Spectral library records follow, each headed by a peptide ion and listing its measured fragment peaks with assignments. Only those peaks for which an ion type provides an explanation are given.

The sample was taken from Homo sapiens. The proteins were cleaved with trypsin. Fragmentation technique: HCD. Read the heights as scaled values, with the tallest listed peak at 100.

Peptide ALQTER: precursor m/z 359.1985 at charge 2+
533.269, int 100 = y4 / 157.134, int 80 = a2 / 405.210, int 36 = y3
515.258, int 30 = y4-H2O / 185.129, int 26 = b2 / 516.246, int 21 = y4-NH3
175.119, int 16 = y1 / 258.133, int 7 = y4-H2O(2+) / 304.162, int 4 = y2
646.352, int 3 = y5 / 242.150, int 2 = internal LQ / 267.138, int 2 = y4(2+)
313.187, int 2 = b3 / 323.680, int 2 = y5(2+) / 286.150, int 2 = y2-H2O
158.093, int 1 = y1-NH3 / 387.198, int 1 = y3-H2O / 287.136, int 1 = y2-NH3
314.675, int 1 = y5-H2O(2+)
Confidence: 99%

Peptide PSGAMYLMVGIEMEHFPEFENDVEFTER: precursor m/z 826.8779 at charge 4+
681.328, int 100 = y5 / 552.285, int 58 = y4 / 720.347, int 57 = b7
780.401, int 45 = y6 / 851.391, int 37 = b8 / 1009.464, int 37 = y8
120.082, int 34 = imm. F / 607.258, int 33 = b6 / 1511.689, int 31 = y12
175.121, int 25 = y1 / 895.428, int 23 = y7 / 313.155, int 23 = b4
405.215, int 22 = y3 / 444.196, int 22 = b5 / 1007.481, int 19 = b10
950.459, int 17 = b9 / 663.321, int 8 = y5-H2O / 136.078, int 7 = imm. Y
110.073, int 7 = imm. H / 277.121, int 7 = internal EF / 579.266, int 6 = a6
408.198, int 6 = internal MYL / 230.081, int 5 = internal ND / 227.104, int 4 = internal PE
185.094, int 4 = b2 / 224.105, int 4 = b3-H2O / 157.099, int 3 = a2
199.109, int 3 = internal PE-CO / 242.118, int 3 = b3
Confidence: 99%

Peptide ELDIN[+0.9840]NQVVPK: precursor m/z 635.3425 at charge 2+
244.166, int 100 = y2 / 799.433, int 75 = y7 / 215.140, int 64 = a2
129.103, int 37 = y1-H2O / 340.152, int 34 = b3-H2O / 225.124, int 33 = b2-H2O
201.124, int 32 = internal LD-CO / 147.113, int 28 = y1 / 197.129, int 27 = internal VP
1027.545, int 27 = y9 / 343.235, int 26 = y3 / 457.205, int 22 = internal N[+0.9840]NQV
130.087, int 17 = y1-NH3 / 912.515, int 17 = y8 / 358.162, int 15 = b3
226.156, int 14 = y2-H2O / 243.134, int 14 = b2 / 102.056, int 12 = a1
200.140, int 11 = internal QV-CO / 684.412, int 10 = y6 / 810.365, int 8 = b7-H2O
229.119, int 7 = internal LD / 228.135, int 6 = internal QV / 101.072, int 5 = imm. Q
927.438, int 5 = b8 / 230.078, int 5 = internal N[+0.9840]N / 442.304, int 5 = y4
456.763, int 3 = y8(2+) / 782.402, int 3 = y7-NH3 / 169.134, int 3 = internal VP-CO
342.176, int 2 = internal NQV
Confidence: 90%

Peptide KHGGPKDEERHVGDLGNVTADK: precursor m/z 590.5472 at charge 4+
744.363, int 100 = y21(3+) / 586.543, int 69 = parent-NH3(4+) 13C / 586.291, int 58 = parent-NH3(4+)
129.102, int 54 = y1-H2O / 558.523, int 40 = y21(4+) / 698.677, int 32 = y20(3+)
558.775, int 32 = b10-H2O(2+) / 434.224, int 21 = y4 / 514.917, int 21 = b14(3+)
586.046, int 18 = parent-H2O(4+) / 704.356, int 17 = y7 / 914.448, int 16 = y9-H2O
609.632, int 14 = b17(3+) / 913.948, int 13 = b17(2+) / 738.358, int 12 = b21(3+)
771.873, int 12 = b14(2+) / 147.112, int 10 = y1 / 636.316, int 9 = b11(2+)
817.438, int 8 = y8 / 266.161, int 8 = b2 / 642.655, int 8 = b18(3+)
877.919, int 7 = y16(2+) / 989.488, int 7 = y10 / 647.333, int 7 = y6
333.176, int 6 = y3 / 552.613, int 6 = b15(3+) / 110.071, int 5 = imm. H
533.290, int 5 = y5 / 571.619, int 5 = b16(3+) / 547.273, int 5 = y15(3+)
262.139, int 5 = y2 / 857.428, int 5 = b16(2+) 13C / 303.179, int 5 = b6(2+)
828.413, int 4 = b15(2+) / 856.924, int 4 = b16(2+) / 755.883, int 4 = y14(2+)
932.471, int 4 = y9 / 130.086, int 4 = y1-NH3 / 457.569, int 3 = b12(3+)
267.149, int 3 = y5(2+) / 685.844, int 3 = b12(2+) / 585.616, int 3 = y16(3+)
476.575, int 3 = b13(3+) / 676.336, int 2 = b19(3+) / 409.222, int 2 = y8(2+)
905.431, int 2 = b17-NH3(2+) / 101.107, int 2 = a1
Confidence: 99%

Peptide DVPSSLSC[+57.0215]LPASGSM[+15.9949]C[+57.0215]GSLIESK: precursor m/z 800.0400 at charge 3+
187.108, int 100 = a2 / 234.145, int 65 = y2 / 363.189, int 50 = y3
147.113, int 47 = y1 / 893.443, int 47 = y8 / 345.180, int 41 = y3-H2O
215.104, int 35 = b2 / 733.410, int 33 = y7 / 1439.661, int 31 = y14
129.103, int 29 = y1-H2O / 254.114, int 26 = internal PSS-H2O / 185.093, int 25 = internal PS
1271.560, int 23 = y12 / 169.098, int 21 = internal PA / 476.274, int 21 = y4
632.274, int 20 = internal PSSLSC[+57.0215] / 130.087, int 20 = y1-NH3 / 1184.544, int 19 = y11
1375.652, int 11 = y14-CH4SO / 256.129, int 11 = internal PAS / 141.103, int 11 = internal PA-CO
589.358, int 11 = y5 / 1421.655, int 11 = y14-H2O / 581.291, int 9 = b6-H2O
272.125, int 9 = internal PSS / 1040.469, int 9 = y9 / 1342.591, int 7 = y13
248.070, int 7 = internal SC[+57.0215] / 846.375, int 7 = b8 / 385.207, int 7 = internal PSSL
959.447, int 7 = b9 / 1127.507, int 6 = y10 / 173.129, int 6 = internal SL-CO
167.082, int 5 = internal PS-H2O / 133.044, int 5 = imm. C(cam) / 157.096, int 5 = internal PS-CO
238.117, int 5 = internal PAS-H2O / 216.098, int 4 = internal ASG / 201.124, int 4 = internal SL
Confidence: 99%

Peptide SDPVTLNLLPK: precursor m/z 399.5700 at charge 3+
244.167, int 100 = y2 / 300.120, int 56 = b3 / 280.167, int 35 = internal PVT-H2O
203.067, int 28 = b2 / 226.156, int 28 = y2-H2O / 129.103, int 22 = y1-H2O
147.114, int 20 = y1 / 298.177, int 18 = internal PVT / 175.072, int 17 = a2
357.251, int 16 = y3 / 381.178, int 15 = b4-H2O / 312.157, int 13 = internal DPV
341.220, int 13 = internal LNL / 584.379, int 12 = y5 / 130.087, int 10 = y1-NH3
567.353, int 9 = y5-NH3 / 470.335, int 8 = y4 / 282.110, int 8 = b3-H2O
482.228, int 8 = b5-H2O / 500.236, int 8 = b5 / 329.184, int 6 = internal TLN
798.518, int 4 = y7 / 697.464, int 4 = y6 / 272.126, int 4 = a3
525.305, int 4 = internal PVTLN / 411.261, int 3 = internal PVTL / 339.240, int 2 = y3-H2O
Confidence: 99%